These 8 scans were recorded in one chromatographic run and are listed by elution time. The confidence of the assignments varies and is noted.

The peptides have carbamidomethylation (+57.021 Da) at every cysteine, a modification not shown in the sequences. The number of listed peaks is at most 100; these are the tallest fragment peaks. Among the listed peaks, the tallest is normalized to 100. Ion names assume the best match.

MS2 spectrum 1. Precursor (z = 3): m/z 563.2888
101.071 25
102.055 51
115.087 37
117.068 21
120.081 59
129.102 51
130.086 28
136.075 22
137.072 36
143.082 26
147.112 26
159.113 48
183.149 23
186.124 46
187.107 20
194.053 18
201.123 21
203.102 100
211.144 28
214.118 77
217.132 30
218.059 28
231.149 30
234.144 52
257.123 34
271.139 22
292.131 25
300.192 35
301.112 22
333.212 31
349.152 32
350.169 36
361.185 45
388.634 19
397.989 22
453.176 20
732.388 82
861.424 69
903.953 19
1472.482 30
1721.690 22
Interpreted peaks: y1 = 147.112, y2 = 234.144, y3 = 333.212, y7 = 732.388, y8 = 861.424, b2 = 143.082, b3 = 271.139, y1-H2O = 129.102, y1-NH3 = 130.086, a2 = 115.087, internal-EGN = 301.112, immonium Q = 101.071, immonium E = 102.055
Proposed peptides: {"AAQQLESVEGNEVVSK": "90%"}
Formula: C70H118N20O28
Share of listed intensity explained: 36%
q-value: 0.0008
Organism: Physcomitrium patens

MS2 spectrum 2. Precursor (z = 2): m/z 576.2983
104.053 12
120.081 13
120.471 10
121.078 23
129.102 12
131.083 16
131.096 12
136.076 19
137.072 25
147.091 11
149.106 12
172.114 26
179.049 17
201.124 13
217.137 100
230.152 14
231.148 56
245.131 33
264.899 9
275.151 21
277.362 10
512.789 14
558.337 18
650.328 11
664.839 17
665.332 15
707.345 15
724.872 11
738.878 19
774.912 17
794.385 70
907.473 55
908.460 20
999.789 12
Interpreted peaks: y6 = 650.328, y7 = 707.345, y8 = 794.385, y9 = 907.473, b2 = 245.131, a2 = 217.137, internal-IS = 201.124, immonium M = 104.053, immonium Y = 136.076
Proposed peptides: {"MIISGGSAYPR": "90%"}
Formula: C50H82N14O15S
Share of listed intensity explained: 43%
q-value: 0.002

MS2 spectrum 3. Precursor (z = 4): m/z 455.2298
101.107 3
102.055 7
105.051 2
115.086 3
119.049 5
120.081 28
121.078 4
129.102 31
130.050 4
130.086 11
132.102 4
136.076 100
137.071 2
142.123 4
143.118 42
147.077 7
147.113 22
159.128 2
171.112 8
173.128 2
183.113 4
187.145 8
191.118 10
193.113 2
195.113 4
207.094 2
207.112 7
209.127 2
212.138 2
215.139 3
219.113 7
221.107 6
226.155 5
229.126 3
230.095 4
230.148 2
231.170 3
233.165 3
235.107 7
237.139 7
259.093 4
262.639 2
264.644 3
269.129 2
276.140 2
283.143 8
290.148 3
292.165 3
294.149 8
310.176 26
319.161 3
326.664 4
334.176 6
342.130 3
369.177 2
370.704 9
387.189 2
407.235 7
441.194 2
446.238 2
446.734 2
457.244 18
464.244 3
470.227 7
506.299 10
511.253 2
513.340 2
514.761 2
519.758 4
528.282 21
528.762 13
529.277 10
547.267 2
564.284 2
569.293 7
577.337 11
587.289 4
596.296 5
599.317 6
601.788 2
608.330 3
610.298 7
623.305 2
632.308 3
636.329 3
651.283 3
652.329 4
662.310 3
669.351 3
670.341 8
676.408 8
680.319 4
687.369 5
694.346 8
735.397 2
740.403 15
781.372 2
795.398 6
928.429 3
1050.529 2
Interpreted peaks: y1 = 147.113, y2 = 310.176, y3 = 457.244, y3++ = 229.126, y4 = 528.282, y4++ = 264.644, y5 = 599.317, b2 = 226.155, b4 = 470.227, b5 = 569.293, b6 = 670.341, b8++ = 464.244, b9++ = 528.762, b10++ = 610.298, y1-H2O = 129.102, y1-NH3 = 130.086, y2-H2O = 292.165, y2-NH3++ = 147.077, y4-NH3 = 511.253, b2-NH3 = 209.127, b6-H2O = 652.329, b9-H2O++ = 519.758, b10-NH3++ = 601.788, a1 = 101.107, internal-AF-CO = 191.118, internal-YA-CO = 207.112, internal-TK-H2O = 212.138, internal-AF = 219.113, internal-TK = 230.148, internal-YA = 235.107, internal-EE = 259.093, internal-AAF = 290.148, internal-PED = 342.130, internal-KEE-H2O = 369.177, internal-KEE = 387.189, immonium E = 102.055, immonium F = 120.081, immonium Y = 136.076
Proposed peptides: {"KPEDVTKEEYAAFYK": "99%"}
Formula: C84H124N18O27
Share of listed intensity explained: 57%
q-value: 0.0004

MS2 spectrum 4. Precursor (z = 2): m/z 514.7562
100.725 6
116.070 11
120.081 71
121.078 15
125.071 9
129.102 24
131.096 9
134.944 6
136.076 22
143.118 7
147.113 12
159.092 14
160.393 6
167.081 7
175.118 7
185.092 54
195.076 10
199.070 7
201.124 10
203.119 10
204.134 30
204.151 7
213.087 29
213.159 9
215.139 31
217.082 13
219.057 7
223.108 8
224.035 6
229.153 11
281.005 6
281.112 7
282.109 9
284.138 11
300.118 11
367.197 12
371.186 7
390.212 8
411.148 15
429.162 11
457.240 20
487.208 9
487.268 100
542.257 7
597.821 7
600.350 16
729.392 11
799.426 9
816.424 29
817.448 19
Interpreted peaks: y1 = 147.113, y2 = 204.134, y3 = 390.212, y4 = 487.268, y5 = 600.350, y6 = 729.392, y7 = 816.424, y8++ = 457.240, b2 = 213.087, b3 = 300.118, b4 = 429.162, y1-H2O = 129.102, b2-H2O = 195.076, b3-H2O = 282.109, b4-H2O = 411.148, a2 = 185.092, internal-SE-H2O = 199.070, internal-SE = 217.082, internal-PW = 284.138, immonium W = 159.092
Proposed peptides: {"DPSEIPWGK": "99%"}
Formula: C47H69N11O15
Share of listed intensity explained: 55%
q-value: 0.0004

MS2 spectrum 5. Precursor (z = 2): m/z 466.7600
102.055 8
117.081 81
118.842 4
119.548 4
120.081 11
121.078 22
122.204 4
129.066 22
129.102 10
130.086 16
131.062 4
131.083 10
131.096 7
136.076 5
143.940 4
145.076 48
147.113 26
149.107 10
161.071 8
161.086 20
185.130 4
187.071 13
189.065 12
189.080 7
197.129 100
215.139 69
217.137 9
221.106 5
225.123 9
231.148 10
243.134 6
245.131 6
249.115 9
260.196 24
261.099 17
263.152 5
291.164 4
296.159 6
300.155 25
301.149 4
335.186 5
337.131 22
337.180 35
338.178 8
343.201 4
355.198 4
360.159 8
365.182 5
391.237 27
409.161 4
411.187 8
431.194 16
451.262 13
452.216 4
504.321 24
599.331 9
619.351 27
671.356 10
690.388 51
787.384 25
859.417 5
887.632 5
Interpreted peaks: y1 = 147.113, y2 = 260.196, y3 = 391.237, y4 = 504.321, y5 = 619.351, y6 = 690.388, b2 = 243.134, y1-H2O = 129.102, y1-NH3 = 130.086, y6-NH3++ = 337.180, b2-H2O = 225.123, b3-H2O = 296.159, b4-H2O = 411.187, a1 = 102.055, a2 = 215.139, internal-IAD = 300.155, internal-DIM = 360.159, internal-ADIM = 431.194
Proposed peptides: {"EIADIMLK": "98%"}
Formula: C41H73N9O13S
Share of listed intensity explained: 40%
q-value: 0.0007

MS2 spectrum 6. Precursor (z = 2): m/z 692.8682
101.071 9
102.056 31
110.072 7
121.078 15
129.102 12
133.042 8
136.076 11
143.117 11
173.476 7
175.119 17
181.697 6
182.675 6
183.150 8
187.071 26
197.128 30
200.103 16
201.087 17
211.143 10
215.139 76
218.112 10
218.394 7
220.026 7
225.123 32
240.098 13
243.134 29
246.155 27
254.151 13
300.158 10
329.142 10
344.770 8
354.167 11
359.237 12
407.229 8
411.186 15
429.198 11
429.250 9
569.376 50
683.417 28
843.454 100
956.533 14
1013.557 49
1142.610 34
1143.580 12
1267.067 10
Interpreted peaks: y1 = 175.119, y2 = 246.155, y3 = 359.237, y5 = 569.376, y6 = 683.417, y7 = 843.454, y8 = 956.533, y9 = 1013.557, b2 = 243.134, b4 = 429.198, b2-H2O = 225.123, b3-H2O = 354.167, b4-H2O = 411.186, a1 = 102.056, a2 = 215.139, internal-PI-CO = 183.150, internal-EG = 187.071, internal-PI = 211.143, internal-LEG = 300.158, immonium C(cam) = 133.042
Proposed peptides: {"ELEGICNPIIAR": "99%"}
Formula: C59H101N17O19S
Share of listed intensity explained: 66%
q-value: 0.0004

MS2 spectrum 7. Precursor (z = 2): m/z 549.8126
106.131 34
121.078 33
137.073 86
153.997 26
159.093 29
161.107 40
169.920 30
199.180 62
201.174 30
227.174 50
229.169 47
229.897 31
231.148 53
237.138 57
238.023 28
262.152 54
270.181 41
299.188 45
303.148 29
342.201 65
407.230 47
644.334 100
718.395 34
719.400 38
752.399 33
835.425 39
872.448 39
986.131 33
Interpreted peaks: y2 = 262.152, y6 = 644.334, y8 = 872.448, b2 = 227.174, b3 = 342.201, a2 = 199.180
Proposed peptides: {"LIDLPGIDSR": "65%", "LIDLPGLDSR": "25%"}

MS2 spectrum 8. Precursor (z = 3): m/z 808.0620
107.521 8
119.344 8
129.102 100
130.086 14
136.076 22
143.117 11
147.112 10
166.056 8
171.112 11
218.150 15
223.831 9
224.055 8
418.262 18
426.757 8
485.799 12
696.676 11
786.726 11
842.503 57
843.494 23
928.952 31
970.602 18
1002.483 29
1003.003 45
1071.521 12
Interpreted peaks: y1 = 147.112, y2 = 218.150, y4 = 418.262, y8 = 842.503, y9 = 970.602, y9++ = 485.799, y16++ = 928.952, y17++ = 1002.483, b2 = 171.112, y1-H2O = 129.102, y1-NH3 = 130.086, a2 = 143.117, precursor-CH4SO+++ = 786.726, immonium Y = 136.076
Proposed peptides: {"LGTM(+15.99)FGCDYYDIKPDLVTVAK": "90%"}
Formula: C109H168N24O34S2
Share of listed intensity explained: 72%
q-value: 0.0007
Organism: Physcomitrium patens

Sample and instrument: This one is from Physcomitrium patens. The digesting enzyme was trypsin. Spectra were acquired by HCD fragmentation; the instrument was Q Exactive.